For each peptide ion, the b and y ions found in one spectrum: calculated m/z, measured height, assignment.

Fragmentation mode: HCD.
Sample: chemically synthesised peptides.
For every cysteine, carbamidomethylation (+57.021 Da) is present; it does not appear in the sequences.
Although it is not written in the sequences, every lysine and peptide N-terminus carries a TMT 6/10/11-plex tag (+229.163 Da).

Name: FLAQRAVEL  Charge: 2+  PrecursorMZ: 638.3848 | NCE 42
132.1019 ... 12 y(1), 261.1445 ... 4 y(2), 377.2386 ... 75 b(1), 423.2634 ... 46 b(5)^2, 450.2691 ... 20 y(8)^2
458.7820 ... 15 b(6)^2, 490.3227 ... 86 b(2), 508.3161 ... 9 b(7)^2, 561.3598 ... 100 b(3), 572.8375 ... 17 b(8)^2
587.3511 ... 9 y(5), 689.4184 ... 34 b(4), 715.4097 ... 8 y(6), 786.4468 ... 30 y(7), 845.5195 ... 3 b(5)
899.5309 ... 58 y(8)

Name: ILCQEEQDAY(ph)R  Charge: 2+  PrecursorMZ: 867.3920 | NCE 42
175.1190 ... 78 y(1), 343.2543 ... 100 b(1), 418.1486 ... 20 y(2), 456.3383 ... 53 b(2), 489.1857 ... 90 y(3)
604.2126 ... 14 y(4), 616.3690 ... 33 b(3), 744.4276 ... 15 b(4), 861.3138 ... 4 y(6), 873.4702 ... 23 b(5)
1002.5128 ... 9 b(6), 1245.5983 ... 8 b(8), 1391.5297 ... 4 y(10)

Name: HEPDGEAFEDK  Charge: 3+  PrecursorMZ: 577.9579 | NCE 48
184.1182 ... 4 b(1)^2, 248.6395 ... 8 b(2)^2, 297.1659 ... 14 b(3)^2, 354.6794 ... 22 b(4)^2, 367.2291 ... 76 b(1)
376.2757 ... 67 y(1), 383.1901 ... 21 b(5)^2, 447.7114 ... 6 b(6)^2, 491.3027 ... 44 y(2), 496.2717 ... 100 b(2)
593.3245 ... 1 b(3), 620.3453 ... 33 y(3), 708.3514 ... 19 b(4), 765.3729 ... 14 b(5), 767.4137 ... 8 y(4)
838.4508 ... 3 y(5), 894.4155 ... 11 b(6), 965.4526 ... 2 b(7)